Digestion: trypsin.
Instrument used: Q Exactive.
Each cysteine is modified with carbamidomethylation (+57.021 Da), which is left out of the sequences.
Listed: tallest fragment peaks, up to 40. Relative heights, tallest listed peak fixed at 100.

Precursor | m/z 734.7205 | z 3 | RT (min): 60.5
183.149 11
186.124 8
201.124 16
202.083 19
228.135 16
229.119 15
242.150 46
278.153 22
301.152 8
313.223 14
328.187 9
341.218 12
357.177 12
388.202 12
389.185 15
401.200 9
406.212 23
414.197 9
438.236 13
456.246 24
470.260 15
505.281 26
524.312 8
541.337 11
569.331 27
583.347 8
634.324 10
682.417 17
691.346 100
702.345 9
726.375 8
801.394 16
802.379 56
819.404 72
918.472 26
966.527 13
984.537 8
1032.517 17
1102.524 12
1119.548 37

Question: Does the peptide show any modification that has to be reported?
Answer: None.

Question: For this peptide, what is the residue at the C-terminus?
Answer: Residue: lysine (K).

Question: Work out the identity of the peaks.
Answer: {"278.15": "y2", "406.21": "y3", "505.28": "y4", "634.32": "y5", "691.35": "y6", "819.40": "y7", "918.47": "y8", "1032.52": "y9", "1119.55": "y10", "242.15": "b3", "341.22": "b4", "456.25": "b5", "569.33": "b6", "682.42": "b7", "984.54": "b11", "388.20": "y3-H2O", "389.19": "y3-NH3", "801.39": "y7-H2O", "802.38": "y7-NH3", "401.20": "y7-H2O 2+", "1102.52": "y10-NH3", "438.24": "b5-H2O", "966.53": "b11-H2O", "313.22": "a4", "541.34": "a6", "201.12": "internal-DI-CO", "202.08": "internal-SN", "228.14": "internal-VQ", "229.12": "internal-DI", "301.15": "internal-VSN", "328.19": "internal-LVD", "357.18": "internal-EVQ", "414.20": "internal-VQGE"}

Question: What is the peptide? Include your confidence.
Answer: AGLVDILGTSGVSNVQGEVQMK
Est. probability: 0.99

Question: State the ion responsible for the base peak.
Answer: m/z 691.346, ion y6, the last 6 residues (GEVQMK), charge 1+.

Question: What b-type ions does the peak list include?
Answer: b3, b4, b5, b6, b7 and b11.